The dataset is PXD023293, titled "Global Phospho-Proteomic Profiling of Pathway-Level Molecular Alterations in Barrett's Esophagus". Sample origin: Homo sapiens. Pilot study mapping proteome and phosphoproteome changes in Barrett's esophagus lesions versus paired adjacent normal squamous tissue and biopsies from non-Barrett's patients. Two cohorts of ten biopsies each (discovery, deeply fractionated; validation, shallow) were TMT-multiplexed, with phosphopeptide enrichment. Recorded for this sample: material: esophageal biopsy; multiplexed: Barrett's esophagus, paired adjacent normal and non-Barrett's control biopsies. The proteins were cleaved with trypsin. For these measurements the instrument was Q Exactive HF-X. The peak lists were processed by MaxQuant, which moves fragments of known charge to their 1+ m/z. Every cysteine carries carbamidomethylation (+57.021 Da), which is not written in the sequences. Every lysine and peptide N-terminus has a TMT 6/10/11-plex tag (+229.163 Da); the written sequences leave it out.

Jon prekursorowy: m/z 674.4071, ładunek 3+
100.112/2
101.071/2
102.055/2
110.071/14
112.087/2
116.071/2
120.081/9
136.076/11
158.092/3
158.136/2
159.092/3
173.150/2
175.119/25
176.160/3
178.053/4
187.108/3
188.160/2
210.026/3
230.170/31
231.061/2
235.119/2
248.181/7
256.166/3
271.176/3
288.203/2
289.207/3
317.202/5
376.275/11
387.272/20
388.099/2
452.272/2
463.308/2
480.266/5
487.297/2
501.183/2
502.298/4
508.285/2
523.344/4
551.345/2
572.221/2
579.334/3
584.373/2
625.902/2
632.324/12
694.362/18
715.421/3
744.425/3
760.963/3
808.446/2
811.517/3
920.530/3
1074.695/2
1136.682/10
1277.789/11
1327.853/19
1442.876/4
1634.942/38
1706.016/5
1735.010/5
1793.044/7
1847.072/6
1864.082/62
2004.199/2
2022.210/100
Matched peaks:
| m/z | ion |
|---|---|
| 175.12 | y1 |
| 288.20 | y2 |
| 387.27 | y3 |
| 502.30 | y4 |
| 744.43 | y6 |
| 551.35 | y7^2 |
| 1327.85 | y9 |
| 1442.88 | y10 |
| 317.20 | b1 |
| 480.27 | b2 |
| 579.33 | b3 |
| 694.36 | b4 |
| 920.53 | b6 |
| 1277.79 | b7 |
| 1634.94 | b10 |
| 158.09 | y1-NH3 |
| 271.18 | y2-NH3 |
| 289.21 | a1 |
| 452.27 | a2 |
| 715.42 | int(KLED) |
| 102.06 | imm E |
| 112.09 | imm R-NH3 |
| 136.08 | imm Y |
| 230.17 | tag ion |
Leading candidate: SYVDLLKLEDVLR - firm
Chemical formula: C87[13C]8H159N19[15N]2O26; Calculated monoisotopic mass: 2020.1974 Da; Intensity explained: 41%; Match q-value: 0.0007; Species: Homo sapiens; Observed mass: 2020.199 Da; Residues the ladder does not order: L8-E9